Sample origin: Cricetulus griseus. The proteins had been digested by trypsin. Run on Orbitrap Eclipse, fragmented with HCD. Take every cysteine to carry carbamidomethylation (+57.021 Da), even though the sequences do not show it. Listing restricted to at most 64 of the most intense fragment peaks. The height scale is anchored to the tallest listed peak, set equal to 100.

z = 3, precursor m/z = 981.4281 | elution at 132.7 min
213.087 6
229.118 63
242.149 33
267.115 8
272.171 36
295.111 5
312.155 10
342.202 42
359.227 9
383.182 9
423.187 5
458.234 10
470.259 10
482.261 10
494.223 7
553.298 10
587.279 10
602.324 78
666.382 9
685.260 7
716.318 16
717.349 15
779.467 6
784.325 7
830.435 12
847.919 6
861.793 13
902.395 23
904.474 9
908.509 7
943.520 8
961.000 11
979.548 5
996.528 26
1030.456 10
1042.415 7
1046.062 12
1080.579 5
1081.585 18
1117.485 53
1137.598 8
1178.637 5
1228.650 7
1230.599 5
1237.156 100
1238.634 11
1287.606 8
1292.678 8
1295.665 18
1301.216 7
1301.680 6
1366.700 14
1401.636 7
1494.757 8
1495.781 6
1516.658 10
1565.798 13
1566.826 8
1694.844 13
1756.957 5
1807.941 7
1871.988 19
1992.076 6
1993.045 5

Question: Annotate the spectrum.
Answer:
272.171: y2
458.234: y4
587.279: y5
716.318: y6
902.395: y7
1030.456: y8
1117.485: y9
1287.606: y11
1401.636: y12
1516.658: y13
295.111: b2
685.260: b5
784.325: b6
1042.415: b8
267.115: a2

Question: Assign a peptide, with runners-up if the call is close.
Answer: MYENFVEEVDAVDNGISQWEEGEPR (99%)
Apparently also in the isolation window: DLLQPDVAVALLEAQAGTGHIIDPATSAR (3+), giving b2 229.118, b3 342.202, b4 470.259, y6 602.324, y7 717.349, y8 830.435, y9 943.520, y10 1080.579, y11 1137.598, y13 1295.665, y14 1366.700, y15 1494.757, y16 1565.798, y17 1694.844